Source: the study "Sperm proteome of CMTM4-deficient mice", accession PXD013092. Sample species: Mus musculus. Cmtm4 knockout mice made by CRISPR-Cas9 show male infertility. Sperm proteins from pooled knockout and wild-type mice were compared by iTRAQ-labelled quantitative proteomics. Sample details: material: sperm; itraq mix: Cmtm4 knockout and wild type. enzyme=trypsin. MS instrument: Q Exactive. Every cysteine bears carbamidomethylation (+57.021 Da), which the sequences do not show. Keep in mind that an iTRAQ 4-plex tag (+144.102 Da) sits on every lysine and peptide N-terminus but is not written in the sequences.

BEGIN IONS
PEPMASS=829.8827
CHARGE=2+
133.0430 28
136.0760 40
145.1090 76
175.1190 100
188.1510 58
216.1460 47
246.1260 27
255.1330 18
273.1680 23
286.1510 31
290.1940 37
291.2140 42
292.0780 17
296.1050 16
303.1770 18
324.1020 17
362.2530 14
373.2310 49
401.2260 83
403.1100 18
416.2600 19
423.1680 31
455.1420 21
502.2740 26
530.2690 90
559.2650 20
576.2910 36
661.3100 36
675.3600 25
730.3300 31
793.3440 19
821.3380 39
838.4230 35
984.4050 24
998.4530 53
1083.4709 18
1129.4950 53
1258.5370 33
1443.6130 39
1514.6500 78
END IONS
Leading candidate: AGQEMCYVCLQR [0.99]
Modified residues: only the fixed ones
Monoisotopic mass: 1657.7497 Da
Error: +0.7 ppm
Explained intensity: 82%
Backbone bonds with an ion: 11 of 11
Protein match: Coiled-coil domain-containing protein 81 (Ccdc81, Q9D5W4)
Protein's organism: Mus musculus
Measured neutral mass: 1657.751 Da
Stretches of unproven order: none
Ion assignments: 175.1190 is y1, 303.1770 is y2, 416.2600 is y3, 576.2910 is y4, 675.3600 is y5, 838.4230 is y6, 998.4530 is y7, 1129.4950 is y8, 1258.5370 is y9, 1443.6130 is y11, 216.1460 is b1, 273.1680 is b2, 401.2260 is b3, 530.2690 is b4, 661.3100 is b5, 821.3380 is b6, 984.4050 is b7, 1083.4709 is b8, 286.1510 is y2-NH3, 559.2650 is y4-NH3, 188.1510 is a1, 373.2310 is a3, 502.2740 is a4, 793.3440 is a6, 292.0780 is MC internal, 296.1050 is CY-CO internal, 324.1020 is CY internal, 423.1680 is CYV internal, 455.1420 is MCY internal, 133.0430 is imm(C(cam)), 136.0760 is imm(Y), 145.1090 is whole tag